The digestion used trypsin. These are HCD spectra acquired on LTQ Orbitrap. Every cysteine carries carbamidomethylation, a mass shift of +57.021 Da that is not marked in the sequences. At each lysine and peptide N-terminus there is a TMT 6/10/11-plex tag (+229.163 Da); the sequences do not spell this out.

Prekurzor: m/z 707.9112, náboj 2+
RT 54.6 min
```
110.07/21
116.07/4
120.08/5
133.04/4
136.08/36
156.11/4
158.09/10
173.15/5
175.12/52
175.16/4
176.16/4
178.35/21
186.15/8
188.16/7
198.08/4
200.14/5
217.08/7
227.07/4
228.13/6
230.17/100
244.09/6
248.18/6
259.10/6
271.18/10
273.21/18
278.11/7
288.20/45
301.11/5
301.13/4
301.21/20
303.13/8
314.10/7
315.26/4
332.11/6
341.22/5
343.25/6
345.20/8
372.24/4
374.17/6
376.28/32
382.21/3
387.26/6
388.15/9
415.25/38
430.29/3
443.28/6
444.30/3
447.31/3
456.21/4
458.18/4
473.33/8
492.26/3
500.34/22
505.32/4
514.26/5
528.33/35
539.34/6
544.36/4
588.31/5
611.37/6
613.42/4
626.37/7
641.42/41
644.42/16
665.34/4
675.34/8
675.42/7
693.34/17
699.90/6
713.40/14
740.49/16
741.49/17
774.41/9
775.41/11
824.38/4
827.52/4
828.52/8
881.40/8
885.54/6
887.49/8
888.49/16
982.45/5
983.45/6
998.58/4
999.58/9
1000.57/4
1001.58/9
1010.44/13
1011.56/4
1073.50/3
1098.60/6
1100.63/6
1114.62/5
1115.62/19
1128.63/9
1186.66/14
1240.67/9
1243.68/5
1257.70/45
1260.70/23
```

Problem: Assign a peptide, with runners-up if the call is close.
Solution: ANILVSGNEIR
Conf.: high
Other possibilities: n/a

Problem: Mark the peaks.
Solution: 175.12 is y1, 288.20 is y2, 588.31 is y5, 675.34 is y6, 774.41 is y7, 887.49 is y8, 1000.57 is y9, 1114.62 is y10, 301.21 is b1, 415.25 is b2, 528.33 is b3, 641.42 is b4, 740.49 is b5, 827.52 is b6, 998.58 is b8, 158.09 is y1-17, 271.18 is y2-17, 514.26 is y4-17, 273.21 is a1, 387.26 is a2, 500.34 is a3, 613.42 is a4, 259.10 is internal SGN, 301.11 is internal GNE, 341.22 is internal NIL, 388.15 is internal SGNE, 230.17 is intact tag

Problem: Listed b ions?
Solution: b1, b2, b3, b4, b5, b6 and b8.

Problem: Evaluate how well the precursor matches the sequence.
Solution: The computed m/z is 707.9144; the error is therefore -4.5 ppm.